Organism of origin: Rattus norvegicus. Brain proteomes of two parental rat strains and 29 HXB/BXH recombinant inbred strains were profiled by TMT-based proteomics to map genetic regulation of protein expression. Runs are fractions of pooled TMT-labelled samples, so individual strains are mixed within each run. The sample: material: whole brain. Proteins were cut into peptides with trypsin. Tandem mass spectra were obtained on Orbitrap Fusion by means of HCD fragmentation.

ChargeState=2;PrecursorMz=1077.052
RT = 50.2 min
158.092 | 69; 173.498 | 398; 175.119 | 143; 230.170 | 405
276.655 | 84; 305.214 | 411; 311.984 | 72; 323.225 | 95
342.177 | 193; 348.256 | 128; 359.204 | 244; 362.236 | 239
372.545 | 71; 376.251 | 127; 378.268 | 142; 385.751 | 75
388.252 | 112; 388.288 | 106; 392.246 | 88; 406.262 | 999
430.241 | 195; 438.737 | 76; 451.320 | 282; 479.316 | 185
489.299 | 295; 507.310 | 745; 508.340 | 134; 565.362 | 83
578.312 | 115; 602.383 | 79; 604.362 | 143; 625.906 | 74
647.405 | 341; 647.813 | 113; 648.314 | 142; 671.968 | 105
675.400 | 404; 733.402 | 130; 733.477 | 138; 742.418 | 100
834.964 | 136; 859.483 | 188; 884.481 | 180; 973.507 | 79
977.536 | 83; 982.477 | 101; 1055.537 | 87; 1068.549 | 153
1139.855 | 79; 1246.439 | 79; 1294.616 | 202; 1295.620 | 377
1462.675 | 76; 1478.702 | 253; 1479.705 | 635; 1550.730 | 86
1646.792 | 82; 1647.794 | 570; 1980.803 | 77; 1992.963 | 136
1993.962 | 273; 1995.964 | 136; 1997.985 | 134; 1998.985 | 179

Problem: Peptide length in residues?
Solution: 19 amino acid residues.

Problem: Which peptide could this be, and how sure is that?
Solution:
1) [+304.2071]-TTPAPSPGSANGSFFAPSR: 0.99

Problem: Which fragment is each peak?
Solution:
m/z 158.092: y1-NH3
m/z 175.119: y1
m/z 305.214: cleaved tag
m/z 342.177: y3-NH3
m/z 359.204: y3
m/z 378.268: a1
m/z 406.262: b1
m/z 430.241: y4
m/z 479.316: a2
m/z 489.299: b2-H2O
m/z 507.310: b2
m/z 604.362: b3
m/z 647.405: a4
m/z 647.813: y13++
m/z 648.314: y13++ isotope
m/z 675.400: b4
m/z 859.483: b6
m/z 982.477: y9
m/z 1294.616: y13
m/z 1478.702: y15
m/z 1646.792: y17

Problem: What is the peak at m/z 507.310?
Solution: m/z 507.310 corresponds to b2, i.e. the first 2 residues (TT), charge 1+.

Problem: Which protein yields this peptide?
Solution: Mid1-interacting protein 1 (Mid1ip1, Q6P7D5), residues 67 to 85.